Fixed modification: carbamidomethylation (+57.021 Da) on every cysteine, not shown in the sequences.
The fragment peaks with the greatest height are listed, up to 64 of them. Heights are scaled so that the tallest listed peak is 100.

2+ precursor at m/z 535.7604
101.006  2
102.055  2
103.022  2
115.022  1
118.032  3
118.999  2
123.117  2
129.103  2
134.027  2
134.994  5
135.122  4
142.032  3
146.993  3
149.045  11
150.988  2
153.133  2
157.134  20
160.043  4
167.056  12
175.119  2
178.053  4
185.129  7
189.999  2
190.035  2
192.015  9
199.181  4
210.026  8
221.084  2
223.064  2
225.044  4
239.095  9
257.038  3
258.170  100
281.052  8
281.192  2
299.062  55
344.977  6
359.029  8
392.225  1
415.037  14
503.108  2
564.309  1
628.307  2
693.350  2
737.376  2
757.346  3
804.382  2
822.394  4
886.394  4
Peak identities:
  157.134 a2
  185.129 b2
  135.122 y1-H2O
  886.394 y7
  822.394 y7-CH4SO
  757.346 y6
  628.307 y5
  153.133 y1
  102.055 imm E
  693.350 y6-CH4SO
  281.192 y2
  392.225 y3-H2O
  564.309 y5-CH4SO
Possible peptides: {"ALEEAM(ox)EQK(+6)": "75%"}
Neutral mass: 1069.506 Da

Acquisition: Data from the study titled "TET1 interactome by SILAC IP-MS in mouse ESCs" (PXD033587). Sample species: Mus musculus. FLAG immunoprecipitation, SDS elution, SDS-PAGE with 5-7 gel slices per lane, trypsin digestion; nano reverse-phase C18 LC, LTQ-Orbitrap Velos with CID; SILAC light versus heavy (Lys6 or Lys8/Arg10) label swap. Recorded for this sample: material: embryonic stem cells; silac mix: Tet1 FLAG IP (light) vs empty vector IP (heavy). Cleaved with trypsin. The spectra come from LTQ Orbitrap Velos, and fragmentation was by HCD.